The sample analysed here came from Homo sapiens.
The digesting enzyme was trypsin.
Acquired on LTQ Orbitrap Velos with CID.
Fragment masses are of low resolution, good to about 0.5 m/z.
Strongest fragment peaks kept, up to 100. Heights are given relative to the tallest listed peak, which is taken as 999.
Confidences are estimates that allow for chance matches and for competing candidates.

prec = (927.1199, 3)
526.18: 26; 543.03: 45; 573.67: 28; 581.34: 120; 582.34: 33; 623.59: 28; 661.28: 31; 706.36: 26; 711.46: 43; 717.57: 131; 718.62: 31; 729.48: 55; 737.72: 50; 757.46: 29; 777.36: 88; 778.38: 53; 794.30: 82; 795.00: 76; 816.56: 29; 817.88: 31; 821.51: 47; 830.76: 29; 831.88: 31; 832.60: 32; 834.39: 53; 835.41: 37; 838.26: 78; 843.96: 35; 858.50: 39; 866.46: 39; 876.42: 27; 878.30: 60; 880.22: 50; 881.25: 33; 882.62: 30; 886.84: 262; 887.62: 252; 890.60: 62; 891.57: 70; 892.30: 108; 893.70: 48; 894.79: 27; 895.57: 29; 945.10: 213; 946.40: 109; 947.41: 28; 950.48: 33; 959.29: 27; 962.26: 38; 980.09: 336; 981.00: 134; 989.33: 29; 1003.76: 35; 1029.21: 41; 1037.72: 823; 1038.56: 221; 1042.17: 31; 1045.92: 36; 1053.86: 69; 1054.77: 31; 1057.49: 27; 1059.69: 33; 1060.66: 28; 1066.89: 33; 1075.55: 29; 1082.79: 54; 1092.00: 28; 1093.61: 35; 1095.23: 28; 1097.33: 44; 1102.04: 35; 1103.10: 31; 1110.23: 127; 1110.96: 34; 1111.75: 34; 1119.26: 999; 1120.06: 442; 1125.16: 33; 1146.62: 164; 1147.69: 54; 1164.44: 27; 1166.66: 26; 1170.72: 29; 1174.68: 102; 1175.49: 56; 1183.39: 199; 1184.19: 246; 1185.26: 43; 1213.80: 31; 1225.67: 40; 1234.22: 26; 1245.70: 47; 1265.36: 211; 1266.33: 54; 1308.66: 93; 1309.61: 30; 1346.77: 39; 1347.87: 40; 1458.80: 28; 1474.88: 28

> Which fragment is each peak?
- 581.34: y4
- 946.40: y7 +NDK[Label:13C(6)15N(2)]
- 1146.62: y9 +SI
- 1245.70: y10 +V
- 1346.77: y11 +T
- 1474.88: y12 +Q
- 794.30: y13++ +L
- 858.50: y14++ +Q
- 886.84: y15++ +G
- 980.09: y17++ +AD
- 1037.72: y18++ +D
- 1119.26: y19++ +Y
- 1183.39: y20++ +E
- 1265.36: y21++ +Y
- 1308.66: y22++ +S
- 892.30: b7
- 1110.23: y19-H2O++
- 1174.68: y20-H2O++
- 989.33: b8-H2O
- 717.57: y5 or b12++
- 582.34: y4 13C
- 947.41: y7 13C
- 1147.69: y9 13C
- 1347.87: y11 13C

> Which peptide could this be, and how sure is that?
YSYEYDADGQLQTVSINDK[Label:13C(6)15N(2)]PLWR[Label:13C(6)15N(4)] (99%)

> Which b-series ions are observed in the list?
b7.